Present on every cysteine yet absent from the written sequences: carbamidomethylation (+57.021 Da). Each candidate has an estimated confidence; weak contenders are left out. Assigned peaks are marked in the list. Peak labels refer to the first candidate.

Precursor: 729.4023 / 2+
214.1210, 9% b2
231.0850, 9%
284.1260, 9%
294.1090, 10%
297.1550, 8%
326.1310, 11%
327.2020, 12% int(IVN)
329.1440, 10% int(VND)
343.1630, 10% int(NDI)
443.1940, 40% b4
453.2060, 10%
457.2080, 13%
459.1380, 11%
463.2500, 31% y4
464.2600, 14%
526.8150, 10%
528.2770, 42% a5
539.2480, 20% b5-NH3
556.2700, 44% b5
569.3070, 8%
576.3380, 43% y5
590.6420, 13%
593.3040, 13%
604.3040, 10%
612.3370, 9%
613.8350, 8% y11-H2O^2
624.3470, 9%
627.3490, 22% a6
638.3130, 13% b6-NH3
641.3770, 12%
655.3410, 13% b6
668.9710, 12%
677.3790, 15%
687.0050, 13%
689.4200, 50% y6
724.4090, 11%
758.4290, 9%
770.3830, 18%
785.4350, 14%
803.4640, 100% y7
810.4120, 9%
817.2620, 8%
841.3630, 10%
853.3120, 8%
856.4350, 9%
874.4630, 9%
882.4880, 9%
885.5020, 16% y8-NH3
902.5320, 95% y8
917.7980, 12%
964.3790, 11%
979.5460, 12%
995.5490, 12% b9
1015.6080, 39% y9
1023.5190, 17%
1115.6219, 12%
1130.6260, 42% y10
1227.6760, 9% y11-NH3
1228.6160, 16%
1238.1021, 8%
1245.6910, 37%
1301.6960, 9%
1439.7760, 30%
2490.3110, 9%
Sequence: NVNDIVNLLTQSK
P(correct): 99%
Monoisotopic mass: 1456.7886 Da
Error: +1.0 ppm
Share of listed intensity explained: 57%
Bonds covered: 8 of 12
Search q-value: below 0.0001
Measured neutral mass: 1456.790 Da

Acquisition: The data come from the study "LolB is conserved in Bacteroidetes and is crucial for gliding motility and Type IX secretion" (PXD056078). Material from Flavobacterium johnsoniae was analysed. enzyme=trypsin. Source instrument: timsTOF Pro.